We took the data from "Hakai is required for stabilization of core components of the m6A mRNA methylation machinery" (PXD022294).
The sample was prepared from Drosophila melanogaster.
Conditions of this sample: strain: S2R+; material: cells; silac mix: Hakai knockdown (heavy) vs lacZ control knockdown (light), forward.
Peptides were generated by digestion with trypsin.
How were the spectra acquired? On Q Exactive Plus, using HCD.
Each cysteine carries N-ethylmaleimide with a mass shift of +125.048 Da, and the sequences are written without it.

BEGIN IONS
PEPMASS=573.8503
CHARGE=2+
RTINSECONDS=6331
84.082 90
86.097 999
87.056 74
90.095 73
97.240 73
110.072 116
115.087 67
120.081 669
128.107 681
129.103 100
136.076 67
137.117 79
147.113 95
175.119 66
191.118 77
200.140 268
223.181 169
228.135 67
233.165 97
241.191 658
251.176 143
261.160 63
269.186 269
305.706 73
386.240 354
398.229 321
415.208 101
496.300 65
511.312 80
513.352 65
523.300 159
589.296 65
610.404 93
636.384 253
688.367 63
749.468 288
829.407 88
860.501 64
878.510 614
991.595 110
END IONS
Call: (ac)-LLEIIHPAAK
Confidence: favoured, 80%
Ions assigned: 84.082 K-NH3 immonium, 86.097 L/I immonium, 110.072 H immonium, 128.107 a1, 129.103 y1-H2O, 147.113 y1, 200.140 y2-H2O, 241.191 a2, 251.176 b2-H2O, 269.186 b2, 386.240 y4, 398.229 b3, 496.300 y9^2+, 511.312 b4, 523.300 y5, 636.384 y6, 749.468 y7, 860.501 y8-H2O, 878.510 y8, 991.595 y9